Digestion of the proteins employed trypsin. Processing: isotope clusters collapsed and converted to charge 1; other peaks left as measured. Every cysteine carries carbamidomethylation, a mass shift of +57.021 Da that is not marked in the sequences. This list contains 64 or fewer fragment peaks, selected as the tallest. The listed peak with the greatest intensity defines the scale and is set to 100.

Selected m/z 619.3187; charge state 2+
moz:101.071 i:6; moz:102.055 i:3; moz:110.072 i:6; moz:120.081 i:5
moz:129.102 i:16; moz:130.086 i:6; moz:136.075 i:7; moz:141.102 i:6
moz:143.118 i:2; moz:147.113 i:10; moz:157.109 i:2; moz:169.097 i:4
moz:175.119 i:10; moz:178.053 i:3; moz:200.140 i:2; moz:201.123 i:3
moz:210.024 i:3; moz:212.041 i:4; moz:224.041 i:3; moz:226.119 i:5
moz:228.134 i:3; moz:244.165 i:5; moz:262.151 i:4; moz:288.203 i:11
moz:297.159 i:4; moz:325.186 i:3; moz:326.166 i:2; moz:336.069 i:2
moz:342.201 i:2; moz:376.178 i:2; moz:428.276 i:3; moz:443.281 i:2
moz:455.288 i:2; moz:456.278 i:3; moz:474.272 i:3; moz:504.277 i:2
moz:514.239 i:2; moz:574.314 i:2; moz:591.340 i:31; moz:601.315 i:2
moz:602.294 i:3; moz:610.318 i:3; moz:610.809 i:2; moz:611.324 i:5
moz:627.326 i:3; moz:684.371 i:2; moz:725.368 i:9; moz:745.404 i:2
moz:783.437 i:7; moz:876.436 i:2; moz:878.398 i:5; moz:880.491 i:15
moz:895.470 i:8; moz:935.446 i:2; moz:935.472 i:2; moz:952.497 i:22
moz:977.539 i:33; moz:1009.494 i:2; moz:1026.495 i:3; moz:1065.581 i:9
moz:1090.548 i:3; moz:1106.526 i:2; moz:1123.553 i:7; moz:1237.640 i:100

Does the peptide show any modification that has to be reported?
Nope.

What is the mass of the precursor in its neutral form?
Using (m/z − 1.00728) × 2, the mass is 1236.623 Da.

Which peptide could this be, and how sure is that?
GDIGGINHGLER (secure, 98%)

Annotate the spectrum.
y1 +R = 175.119 | y4 +GLE = 474.272 | y5 +H = 611.324 | y6 +N = 725.368 | y8 +GI = 895.470 | y9 +G = 952.497 | y10 +I = 1065.581 | y1-H2O = 157.109 | y9-NH3 = 935.472 | parent-H2O++ = 610.318 | parent-NH3++ = 610.809 | imm E = 102.055 | imm H = 110.072

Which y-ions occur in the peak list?
y1, y4, y5, y6, y8, y9 and y10.

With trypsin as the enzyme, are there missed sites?
The peptide contains none.

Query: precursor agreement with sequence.
The mass error is +1.4 ppm, as the calculated m/z is 619.3178.

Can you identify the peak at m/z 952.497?
m/z: 952.497 | Ion: y9 | Description: the last 9 residues (GGINHGLER), charge 1+